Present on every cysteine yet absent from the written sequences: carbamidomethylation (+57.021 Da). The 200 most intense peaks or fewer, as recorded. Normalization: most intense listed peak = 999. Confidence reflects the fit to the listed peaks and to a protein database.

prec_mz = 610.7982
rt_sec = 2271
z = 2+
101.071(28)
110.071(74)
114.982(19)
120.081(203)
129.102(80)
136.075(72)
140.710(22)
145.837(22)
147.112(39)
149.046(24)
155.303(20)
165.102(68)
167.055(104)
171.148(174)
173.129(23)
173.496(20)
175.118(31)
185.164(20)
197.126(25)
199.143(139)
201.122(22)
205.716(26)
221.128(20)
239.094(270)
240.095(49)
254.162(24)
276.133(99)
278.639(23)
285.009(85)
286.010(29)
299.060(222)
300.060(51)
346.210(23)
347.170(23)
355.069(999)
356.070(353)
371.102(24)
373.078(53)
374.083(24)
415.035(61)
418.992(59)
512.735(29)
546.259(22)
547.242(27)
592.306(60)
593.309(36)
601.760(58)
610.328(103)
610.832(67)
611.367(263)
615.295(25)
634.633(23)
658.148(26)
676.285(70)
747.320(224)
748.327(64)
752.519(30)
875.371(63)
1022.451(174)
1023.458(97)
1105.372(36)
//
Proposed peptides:
#1 VVFQAEEERN | 99%
Calculated mass: 1219.5833 Da; Precursor error: -1.2 ppm; Protein match: Unconventional myosin-Va (MYO5A, Q9Y4I1); Protein positions: 249-258; Taxon: Homo sapiens; Neutral mass: 1219.582 Da
Ions assigned:
  101.071 immonium Q
  120.081 immonium F
  171.148 a2
  199.143 b2
  346.210 b3
  347.170 int FQA
  547.242 y4
  676.285 y5
  747.320 y6
  748.327 y6 13C
  875.371 y7
  1022.451 y8
  1023.458 y8 13C

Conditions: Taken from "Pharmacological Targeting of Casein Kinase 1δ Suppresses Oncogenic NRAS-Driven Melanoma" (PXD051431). The sample originates from Homo sapiens. The study asks how oncogenic NRAS Q61 mutants are stabilised in melanoma and identifies CK1δ and the deubiquitinase USP46 as regulators. Tandem affinity purification coupled to mass spectrometry was used to find interactors of FLAG-S-tagged NRAS Q61R and USP46, compared with an empty vector control, in melanoma cells. Sample conditions: material: cells; treatment: bait: FLAG-S-USP46; extract: tandem affinity purification (anti-FLAG then S-protein). Proteolytic enzyme: trypsin. Fragment spectra were generated by HCD and measured on Q Exactive.